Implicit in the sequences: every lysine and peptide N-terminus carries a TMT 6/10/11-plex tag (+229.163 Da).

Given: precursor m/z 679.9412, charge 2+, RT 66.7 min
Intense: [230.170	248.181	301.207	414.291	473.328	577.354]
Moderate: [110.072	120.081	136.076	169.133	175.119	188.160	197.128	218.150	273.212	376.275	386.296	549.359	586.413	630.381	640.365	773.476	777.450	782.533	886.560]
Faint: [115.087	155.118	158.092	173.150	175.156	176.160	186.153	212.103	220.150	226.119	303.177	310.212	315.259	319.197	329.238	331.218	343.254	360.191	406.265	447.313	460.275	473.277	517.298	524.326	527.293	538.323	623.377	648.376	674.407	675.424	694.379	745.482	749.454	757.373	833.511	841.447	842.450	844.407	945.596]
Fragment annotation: 376.275: y1 +K; 473.328: y2 +P; 586.413: y3 +I; 782.533: y5 +PV; 945.596: y6 +Y; 301.207: b1 +A; 414.291: b2 +L; 577.354: b3 +Y; 674.407: b4 +P; 773.476: b5 +V; 886.560: b6 +I; 273.212: a1; 386.296: a2; 549.359: a3; 745.482: a5; 169.133: internal PV-CO; 197.128: internal PV; 310.212: internal PVI; 360.191: internal YPV; 473.277: internal LYPV; 136.076: Y immonium; 230.170: whole tag
Sequence: ALYPVIPK
P(correct): 99%
Alternative assignments: none
Modifications: only the fixed ones | Explained intensity: 66% | Cleavages seen: 7 of 7 | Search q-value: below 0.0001 | Taxon: Equus caballus | Order not shown by the fragments: none

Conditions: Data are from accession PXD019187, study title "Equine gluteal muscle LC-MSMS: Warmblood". Sample from Equus caballus. Sample details: strain: Warmblood; material: gluteus medius muscle; mixed groups: myofibrillar myopathy and control horses in one TMT10 set; extract: RIPA buffer protein extract, tryptic peptides. Protease: trypsin. Recorded on Q Exactive HF.